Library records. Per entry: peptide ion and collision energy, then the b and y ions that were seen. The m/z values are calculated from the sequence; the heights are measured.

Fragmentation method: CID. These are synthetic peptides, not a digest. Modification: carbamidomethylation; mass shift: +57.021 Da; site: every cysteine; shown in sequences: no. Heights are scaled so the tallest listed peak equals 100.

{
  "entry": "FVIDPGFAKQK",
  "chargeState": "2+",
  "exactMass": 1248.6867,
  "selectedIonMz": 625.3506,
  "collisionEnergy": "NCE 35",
  "peakList": [[247.144, 20, "b2"], [275.171, 1, "y2"], [311.190, 1, "y5^2+"], [339.700, 1, "y6^2+"], [360.228, 3, "b3"], [388.227, 27, "y7^2+"], [403.266, 1, "y3"], [445.740, 3, "y8^2+"], [474.303, 3, "y4"], [475.255, 34, "b4"], [488.269, 1, "b9^2+"], [502.282, 14, "y9^2+"], [551.816, 3, "y10^2+"], [552.298, 3, "b10^2+"], [572.308, 1, "b5"], [621.372, 1, "y5"], [629.329, 1, "b6"], [678.393, 3, "y6"], [775.446, 100, "y7"], [776.398, 30, "b7"], [847.435, 2, "b8"], [890.473, 13, "y8"], [975.530, 1, "b9"], [1003.557, 15, "y9"], [1102.625, 1, "y10"], [1103.588, 2, "b10"]]
}

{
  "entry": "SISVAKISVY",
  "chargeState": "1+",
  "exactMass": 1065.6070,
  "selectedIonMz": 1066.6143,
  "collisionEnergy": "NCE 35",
  "peakList": [[368.182, 1, "y3"], [387.224, 2, "b4"], [458.261, 10, "b5"], [481.266, 6, "y4"], [586.356, 13, "b6"], [609.361, 9, "y5"], [680.398, 8, "y6"], [699.440, 88, "b7"], [779.466, 2, "y7"], [786.472, 25, "b8"], [866.498, 6, "y8"], [885.540, 100, "b9"]]
}

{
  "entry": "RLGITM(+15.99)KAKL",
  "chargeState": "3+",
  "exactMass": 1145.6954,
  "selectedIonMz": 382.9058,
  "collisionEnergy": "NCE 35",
  "peakList": [[132.102, 8, "y1"], [164.111, 1, "b3^2+"], [166.121, 1, "y3^2+"], [220.653, 1, "b4^2+"], [230.168, 1, "y4^2+"], [260.197, 3, "y2"], [270.192, 2, "b2"], [303.686, 8, "y5^2+"], [327.214, 14, "b3"], [331.234, 9, "y3"], [354.210, 17, "y6^2+"], [408.742, 1, "b7^2+"], [439.262, 1, "y8^2+"], [440.298, 37, "b4"], [444.260, 10, "b8^2+"], [459.329, 14, "y4"], [495.804, 3, "y9^2+"], [508.308, 100, "b9^2+"], [541.346, 8, "b5"], [606.364, 9, "y5"], [688.381, 4, "b6"], [707.412, 4, "y6"], [816.476, 2, "b7"], [820.496, 1, "y7"], [877.518, 1, "y8"], [887.513, 3, "b8"]]
}

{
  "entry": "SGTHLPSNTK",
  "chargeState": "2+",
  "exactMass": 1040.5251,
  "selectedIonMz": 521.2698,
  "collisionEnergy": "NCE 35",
  "peakList": [[246.108, 2, "b3"], [248.160, 3, "y2"], [248.629, 3, "b5^2+"], [297.156, 1, "b6^2+"], [362.203, 2, "y3"], [383.167, 14, "b4"], [397.693, 1, "b8^2+"], [398.719, 50, "y7^2+"], [448.217, 4, "b9^2+"], [449.235, 15, "y4"], [449.243, 15, "y8^2+"], [496.251, 59, "b5"], [546.288, 100, "y5"], [593.304, 1, "b6"], [659.372, 41, "y6"], [680.336, 2, "b7"], [794.379, 5, "b8"], [796.431, 6, "y7"], [895.427, 6, "b9"], [897.479, 1, "y8"]]
}

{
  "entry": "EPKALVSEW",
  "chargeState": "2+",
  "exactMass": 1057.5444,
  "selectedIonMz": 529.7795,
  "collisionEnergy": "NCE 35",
  "peakList": [[205.097, 55, "y1"], [227.103, 1, "b2"], [270.163, 1, "b5^2+"], [334.140, 9, "y2"], [355.198, 1, "b3"], [421.172, 100, "y3"], [426.235, 1, "b4"], [427.735, 4, "b8^2+"], [465.258, 1, "y8^2+"], [539.319, 1, "b5"], [633.324, 2, "y5"], [638.387, 5, "b6"], [704.361, 3, "y6"], [725.419, 1, "b7"], [832.456, 1, "y7"], [854.462, 9, "b8"]]
}

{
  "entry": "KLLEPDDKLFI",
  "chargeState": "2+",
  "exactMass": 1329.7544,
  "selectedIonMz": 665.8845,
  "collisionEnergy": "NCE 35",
  "peakList": [[242.186, 4, "b2"], [279.170, 21, "y2"], [291.186, 1, "b5^2+"], [318.192, 1, "y5^2+"], [355.270, 9, "b3"], [392.254, 2, "y3"], [406.213, 1, "b7^2+"], [424.232, 1, "y7^2+"], [470.261, 2, "b8^2+"], [484.313, 38, "b4"], [520.349, 9, "y4"], [526.803, 18, "b9^2+"], [545.295, 1, "y9^2+"], [581.366, 1, "b5"], [600.337, 100, "b10^2+"], [635.376, 14, "y5"], [696.393, 18, "b6"], [750.403, 1, "y6"], [811.420, 18, "b7"], [847.456, 62, "y7"], [939.515, 19, "b8"], [976.499, 10, "y8"], [1052.599, 32, "b9"], [1089.583, 17, "y9"], [1199.667, 2, "b10"], [1202.667, 12, "y10"]]
}

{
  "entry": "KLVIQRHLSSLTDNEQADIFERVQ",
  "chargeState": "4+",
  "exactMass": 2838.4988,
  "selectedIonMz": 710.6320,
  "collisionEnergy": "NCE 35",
  "peakList": [[227.673, 1, "b4^2+"], [242.186, 1, "b2"], [246.145, 1, "y2"], [246.838, 1, "b6^3+"], [266.148, 1, "y4^2+"], [330.219, 1, "b8^3+"], [339.682, 2, "y5^2+"], [341.255, 1, "b3"], [359.229, 1, "b9^3+"], [396.224, 2, "y6^2+"], [402.246, 6, "y3"], [425.935, 1, "b11^3+"], [438.282, 1, "b7^2+"], [453.738, 1, "y7^2+"], [454.339, 1, "b4"], [489.256, 1, "y8^2+"], [531.289, 12, "y4"], [538.340, 1, "b9^2+"], [553.285, 2, "y9^2+"], [578.988, 4, "b15^3+"], [582.397, 1, "b5"], [617.807, 1, "y10^2+"], [621.674, 17, "b16^3+"], [645.353, 24, "b17^3+"], [678.357, 43, "y5"], [683.696, 46, "b18^3+"], [688.922, 3, "b12^2+"], [701.343, 3, "y18^3+"], [721.390, 17, "b19^3+"], [732.342, 1, "y12^2+"], [738.498, 1, "b6"], [746.436, 2, "b13^2+"], [753.377, 1, "y19^3+"], [782.866, 1, "y13^2+"], [791.441, 4, "y6"], [803.457, 1, "b14^2+"], [813.427, 13, "b21^3+"], [839.408, 1, "y14^2+"], [865.461, 33, "b22^3+"], [866.781, 7, "y22^3+"], [867.979, 6, "b15^2+"], [875.557, 1, "b7"], [898.484, 100, "b23^3+"], [904.475, 1, "y23^3+"], [906.468, 7, "y7"], [932.008, 8, "b16^2+"], [967.526, 5, "b17^2+"], [977.505, 4, "y8"], [982.982, 1, "y17^2+"], [988.641, 1, "b8"], [1025.040, 27, "b18^2+"], [1051.511, 1, "y18^2+"], [1075.673, 1, "b9"], [1081.582, 6, "b19^2+"], [1105.564, 1, "y9"], [1129.562, 1, "y19^2+"], [1155.116, 1, "b20^2+"], [1162.705, 1, "b10"], [1219.637, 1, "b21^2+"], [1250.133, 1, "y21^2+"], [1275.790, 1, "b11"], [1491.864, 1, "b13"]]
}

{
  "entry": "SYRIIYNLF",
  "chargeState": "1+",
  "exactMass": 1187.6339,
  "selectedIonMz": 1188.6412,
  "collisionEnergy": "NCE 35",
  "peakList": [[393.213, 1, "y3"], [407.204, 33, "b3"], [520.288, 16, "b4"], [556.277, 3, "y4"], [633.372, 20, "b5"], [669.361, 1, "y5"], [782.445, 3, "y6"], [796.435, 27, "b6"], [910.478, 100, "b7"], [938.546, 27, "y7"], [1023.562, 97, "b8"], [1101.609, 11, "y8"]]
}

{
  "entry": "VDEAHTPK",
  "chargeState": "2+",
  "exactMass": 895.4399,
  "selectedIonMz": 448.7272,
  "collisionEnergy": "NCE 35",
  "peakList": [[147.113, 17, "y1"], [215.103, 42, "b2"], [244.166, 23, "y2"], [277.158, 2, "y5^2+"], [327.148, 7, "b6^2+"], [341.680, 67, "y6^2+"], [344.145, 24, "b3"], [345.213, 58, "y3"], [375.674, 29, "b7^2+"], [399.193, 82, "y7^2+"], [415.182, 42, "b4"], [482.272, 21, "y4"], [552.241, 40, "b5"], [553.309, 72, "y5"], [653.289, 43, "b6"], [682.352, 100, "y6"], [750.342, 14, "b7"], [797.379, 43, "y7"]]
}

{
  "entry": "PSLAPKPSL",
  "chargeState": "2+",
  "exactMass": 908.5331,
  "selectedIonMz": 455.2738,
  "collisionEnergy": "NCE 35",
  "peakList": [[132.102, 1, "y1"], [185.092, 23, "b2"], [219.134, 1, "y2"], [271.171, 1, "y5^2+"], [298.176, 25, "b3"], [306.689, 1, "y6^2+"], [316.187, 25, "y3"], [346.211, 3, "b7^2+"], [363.231, 1, "y7^2+"], [369.213, 42, "b4"], [389.727, 5, "b8^2+"], [406.747, 1, "y8^2+"], [444.282, 6, "y4"], [466.266, 1, "b5"], [541.334, 100, "y5"], [594.361, 8, "b6"], [612.372, 48, "y6"], [691.414, 1, "b7"], [725.456, 49, "y7"], [778.446, 3, "b8"], [812.488, 23, "y8"]]
}

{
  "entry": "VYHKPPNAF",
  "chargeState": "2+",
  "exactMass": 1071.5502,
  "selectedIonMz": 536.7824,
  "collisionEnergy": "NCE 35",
  "peakList": [[166.086, 1, "y1"], [237.123, 1, "y2"], [263.139, 3, "b2"], [313.176, 1, "b5^2+"], [337.187, 1, "y6^2+"], [351.166, 1, "y3"], [361.703, 1, "b6^2+"], [400.198, 14, "b3"], [405.716, 100, "y7^2+"], [418.724, 2, "b7^2+"], [448.219, 1, "y4"], [454.243, 10, "b8^2+"], [487.248, 20, "y8^2+"], [528.293, 11, "b4"], [545.272, 14, "y5"], [625.346, 1, "b5"], [673.367, 20, "y6"], [722.398, 1, "b6"], [810.426, 19, "y7"], [836.441, 1, "b7"], [907.478, 1, "b8"], [973.489, 1, "y8"]]
}

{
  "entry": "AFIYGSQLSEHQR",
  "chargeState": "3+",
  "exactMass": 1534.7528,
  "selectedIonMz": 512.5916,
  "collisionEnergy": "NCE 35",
  "peakList": [[175.119, 1, "y1"], [219.113, 23, "b2"], [285.143, 1, "y4^2+"], [303.178, 1, "y2"], [328.659, 1, "y5^2+"], [332.197, 14, "b3"], [385.201, 2, "y6^2+"], [440.236, 25, "y3"], [449.230, 1, "y7^2+"], [492.746, 5, "y8^2+"], [495.260, 35, "b4"], [521.257, 27, "y9^2+"], [552.282, 1, "b5"], [569.279, 1, "y4"], [602.789, 75, "y10^2+"], [639.314, 1, "b6"], [656.311, 2, "y5"], [659.331, 100, "y11^2+"], [681.328, 1, "b12^2+"], [732.865, 2, "y12^2+"], [767.372, 1, "b7"], [769.395, 1, "y6"], [880.456, 1, "b8"], [897.454, 1, "y7"], [967.488, 1, "b9"], [1041.507, 1, "y9"]]
}